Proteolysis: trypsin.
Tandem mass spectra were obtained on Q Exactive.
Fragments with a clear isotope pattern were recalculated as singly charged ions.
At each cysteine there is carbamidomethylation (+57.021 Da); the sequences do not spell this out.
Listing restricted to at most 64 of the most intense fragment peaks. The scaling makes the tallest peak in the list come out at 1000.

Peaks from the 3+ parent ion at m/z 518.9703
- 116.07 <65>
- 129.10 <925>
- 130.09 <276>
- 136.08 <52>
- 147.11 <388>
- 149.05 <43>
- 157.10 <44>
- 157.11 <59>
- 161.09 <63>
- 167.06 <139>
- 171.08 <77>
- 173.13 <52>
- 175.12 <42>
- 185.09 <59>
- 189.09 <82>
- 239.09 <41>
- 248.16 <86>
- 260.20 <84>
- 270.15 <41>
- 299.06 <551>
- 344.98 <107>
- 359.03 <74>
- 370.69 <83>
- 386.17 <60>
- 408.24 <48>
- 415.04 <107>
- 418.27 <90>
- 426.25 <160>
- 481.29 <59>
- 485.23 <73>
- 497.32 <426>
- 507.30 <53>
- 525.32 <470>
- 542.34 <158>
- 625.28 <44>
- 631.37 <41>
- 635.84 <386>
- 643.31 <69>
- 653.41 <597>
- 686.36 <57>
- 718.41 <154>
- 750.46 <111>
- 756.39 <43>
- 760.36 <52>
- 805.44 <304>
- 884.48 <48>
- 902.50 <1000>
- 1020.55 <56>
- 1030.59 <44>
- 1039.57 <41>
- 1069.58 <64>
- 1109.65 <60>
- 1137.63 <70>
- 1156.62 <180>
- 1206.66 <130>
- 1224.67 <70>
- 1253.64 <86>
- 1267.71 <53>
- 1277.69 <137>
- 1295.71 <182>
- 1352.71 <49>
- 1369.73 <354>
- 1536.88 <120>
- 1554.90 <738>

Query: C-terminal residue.
K = lysine.

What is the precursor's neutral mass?
Computed: 1553.889 Da. Method: (m/z − 1.00728) × 3.

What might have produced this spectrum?
RPATVKPSSNVSAIK
Reliability: 99%
Lower-ranked matches: n/a

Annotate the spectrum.
y1-H2O = 129.10, y1-NH3 = 130.09, y1 = 147.11, internal PS-CO = 157.10, internal PS = 185.09, y2 = 260.20, internal PAT = 270.15, internal PSSN = 386.17, b4-H2O = 408.24, y4 = 418.27, b4 = 426.25, internal PSSNV = 485.23, a5 = 497.32, b5-H2O = 507.30, b5 = 525.32, b6 = 653.41, y7 = 718.41, b7 = 750.46, y8 = 805.44, y9-H2O = 884.48, y9 = 902.50, b10-H2O = 1020.55, y10 = 1030.59, a11 = 1109.65, b11 = 1137.63, b12-H2O = 1206.66, b12 = 1224.67, a13 = 1267.71, b13-H2O = 1277.69, b13 = 1295.71, precursor = 1554.90

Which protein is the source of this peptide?
Large ribosomal subunit protein uL23 (RPL23A, P41165), residues 62 to 76.